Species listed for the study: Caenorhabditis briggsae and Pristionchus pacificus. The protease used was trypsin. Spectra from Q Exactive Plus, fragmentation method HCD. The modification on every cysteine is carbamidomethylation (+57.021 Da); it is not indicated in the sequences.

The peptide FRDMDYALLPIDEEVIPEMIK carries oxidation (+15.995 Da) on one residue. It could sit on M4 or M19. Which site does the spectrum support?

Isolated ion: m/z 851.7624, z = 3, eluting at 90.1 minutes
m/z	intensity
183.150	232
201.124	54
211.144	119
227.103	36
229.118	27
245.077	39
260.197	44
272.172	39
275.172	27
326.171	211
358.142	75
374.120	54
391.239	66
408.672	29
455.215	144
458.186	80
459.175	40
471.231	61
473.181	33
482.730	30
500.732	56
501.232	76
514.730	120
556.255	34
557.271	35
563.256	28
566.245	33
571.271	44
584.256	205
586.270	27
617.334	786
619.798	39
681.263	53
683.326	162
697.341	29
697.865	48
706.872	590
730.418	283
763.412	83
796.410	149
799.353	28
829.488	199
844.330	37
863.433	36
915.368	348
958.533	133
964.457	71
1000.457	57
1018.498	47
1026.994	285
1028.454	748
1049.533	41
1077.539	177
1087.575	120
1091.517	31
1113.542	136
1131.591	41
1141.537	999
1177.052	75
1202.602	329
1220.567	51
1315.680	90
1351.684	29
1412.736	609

Site assignment: M4 (FRDM(ox)DYALLPIDEEVIPEMIK). y5 at 617.334, b8 at 1028.454 and b9 at 1141.537: consistent with M4, not with M19.

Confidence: confident, 99%
Matched peaks:
* 260.197 = y2
* 391.239 = y3
* 617.334 = y5
* 730.418 = y6
* 829.488 = y7
* 958.533 = y8
* 1087.575 = y9
* 1202.602 = y10
* 1315.680 = y11
* 1412.736 = y12
* 706.872 = y12^2
* 763.412 = y13^2
* 566.245 = b4
* 681.263 = b5
* 844.330 = b6
* 915.368 = b7
* 458.186 = b7^2
* 1028.454 = b8
* 514.730 = b8^2
* 1141.537 = b9
* 571.271 = b9^2
* 619.798 = b10^2
* 1351.684 = b11
* 697.865 = y12-18^2
* 964.457 = b8-64
* 1077.539 = b9-64
* 1220.567 = b10-18
* 1000.457 = a8
* 1113.542 = a9
* 183.150 = internal LP-28
* 201.124 = internal ID-28
* 211.144 = internal LP
* 227.103 = internal PE
* 229.118 = internal ID
* 245.077 = internal DE
* 326.171 = internal PID
* 358.142 = internal PEM
* 374.120 = internal DEE
* 455.215 = internal PIDE
* 471.231 = internal IPEM
* 584.256 = internal PIDEE
* 683.326 = internal PIDEEV